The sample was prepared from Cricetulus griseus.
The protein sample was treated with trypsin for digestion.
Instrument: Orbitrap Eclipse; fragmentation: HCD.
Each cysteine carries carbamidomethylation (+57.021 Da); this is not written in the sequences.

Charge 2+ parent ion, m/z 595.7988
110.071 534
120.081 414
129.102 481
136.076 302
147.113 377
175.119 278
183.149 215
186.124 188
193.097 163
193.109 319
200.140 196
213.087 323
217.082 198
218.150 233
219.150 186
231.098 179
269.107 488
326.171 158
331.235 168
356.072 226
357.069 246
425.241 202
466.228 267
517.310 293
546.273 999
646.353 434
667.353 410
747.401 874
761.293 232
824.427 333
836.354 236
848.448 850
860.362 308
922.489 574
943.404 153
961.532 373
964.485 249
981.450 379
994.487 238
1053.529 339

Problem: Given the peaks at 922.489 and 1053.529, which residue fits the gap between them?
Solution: Taking the difference yields 131.040, in agreement with methionine (M), residue mass 131.040.

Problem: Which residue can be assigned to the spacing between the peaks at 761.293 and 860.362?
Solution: Observed difference: 99.069. Matching residue: valine (V). Residue mass: 99.068.

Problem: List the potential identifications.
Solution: HMFSEEVLAK (confidence 0.99)

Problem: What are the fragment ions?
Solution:
* 922.489 = y8
* 110.071 = immonium H
* 269.107 = b2
* 129.102 = y1-H2O
* 120.081 = immonium F
* 147.113 = y1
* 1053.529 = y9
* 860.362 = b7
* 218.150 = y2
* 761.293 = b6
* 200.140 = y2-H2O
* 331.235 = y3
Probable second peptide in the scan: ETLTTELQTR [z=2] - y1 175.119, b2 231.098, y4 517.310, y5 646.353, y6 747.401, y7 848.448, y8 961.532